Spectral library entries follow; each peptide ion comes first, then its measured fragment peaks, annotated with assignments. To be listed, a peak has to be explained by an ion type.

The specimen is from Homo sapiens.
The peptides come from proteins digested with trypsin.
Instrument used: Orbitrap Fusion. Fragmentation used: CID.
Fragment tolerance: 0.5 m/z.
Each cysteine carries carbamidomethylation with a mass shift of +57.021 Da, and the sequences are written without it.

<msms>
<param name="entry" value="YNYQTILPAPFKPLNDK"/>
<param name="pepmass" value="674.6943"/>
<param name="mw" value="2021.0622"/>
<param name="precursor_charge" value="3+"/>
<Mz>278.1 480.0 564.0 586.4 620.7 668.9 727.3 872.9 958.6 1126.6 1127.7</Mz>
<rel_int>50 87 54 61 54 64 31 67 29 100 57</rel_int>
<ion>"b2" "y8^2+" "y10^2+" "y5" "y11^2+ or y16^3+" "precursor-H2O^3+" "y13^2+" "y15^2+" "y8" "y10" "y10 iso1"</ion>
</msms>
Confidence: high, 99%

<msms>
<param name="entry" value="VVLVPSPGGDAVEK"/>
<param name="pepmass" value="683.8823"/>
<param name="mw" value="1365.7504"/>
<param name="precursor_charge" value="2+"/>
<Mz>199.1 312.2 383.3 411.3 479.0 528.5 561.3 634.4 772.4 773.4 956.5 1055.6 1056.5 1168.6 1169.5</Mz>
<rel_int>12 40 11 10 20 15 6 5 10 6 100 6 5 6 5</rel_int>
<ion>"b2" "b3" "a4" "b4" "y10^2+" "y11^2+" "y5" "y13^2+" "y8" "y8 iso1" "y10" "y11" "y11 iso1" "y12" "y12 iso1"</ion>
</msms>
Confidence: high, 99%

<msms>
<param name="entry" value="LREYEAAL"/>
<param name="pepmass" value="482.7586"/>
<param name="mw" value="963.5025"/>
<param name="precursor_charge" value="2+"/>
<Mz>132.1 136.1 203.2 381.9 399.2 562.3 563.2 663.4 691.4 734.5 762.4 805.4 816.5 833.4</Mz>
<rel_int>23 3 17 12 2 6 2 3 33 10 79 20 2 100</rel_int>
<ion>"y1" "imm(Y)" "y2" "b6^2+" "b3" "b4" "b4 iso1" "a5" "b5" "a6" "b6" "a7" "b7-NH3" "b7"</ion>
</msms>
Confidence: high, 98%